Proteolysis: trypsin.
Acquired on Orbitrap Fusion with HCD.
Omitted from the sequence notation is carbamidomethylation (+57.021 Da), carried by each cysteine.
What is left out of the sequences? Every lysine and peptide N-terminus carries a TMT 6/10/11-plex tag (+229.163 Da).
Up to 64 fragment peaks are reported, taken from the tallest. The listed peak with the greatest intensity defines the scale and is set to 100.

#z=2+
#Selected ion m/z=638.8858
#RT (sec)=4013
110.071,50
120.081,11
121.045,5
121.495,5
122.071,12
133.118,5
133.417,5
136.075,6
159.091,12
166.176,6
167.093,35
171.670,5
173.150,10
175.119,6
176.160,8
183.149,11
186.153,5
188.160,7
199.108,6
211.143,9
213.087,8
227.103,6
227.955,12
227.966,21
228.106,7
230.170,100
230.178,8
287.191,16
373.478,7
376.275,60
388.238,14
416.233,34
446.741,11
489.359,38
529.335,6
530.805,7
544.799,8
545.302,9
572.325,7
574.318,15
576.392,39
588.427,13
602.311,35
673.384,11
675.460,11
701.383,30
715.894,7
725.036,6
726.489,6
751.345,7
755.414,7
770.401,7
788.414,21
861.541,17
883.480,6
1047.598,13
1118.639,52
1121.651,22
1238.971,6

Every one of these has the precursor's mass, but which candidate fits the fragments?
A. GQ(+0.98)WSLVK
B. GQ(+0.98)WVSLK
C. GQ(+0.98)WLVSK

B.

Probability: 99%
Ions assigned: y1 376.275, y2 489.359, y3 576.392, y4 675.460, y5 861.541, b1 287.191, b2 416.233, b3 602.311, b4 701.383, b5 788.414, b5-H2O 770.401, b6-H2O 883.480, a2 388.238, a3 574.318, a4 673.384, imm. W 159.091, cleaved tag 230.170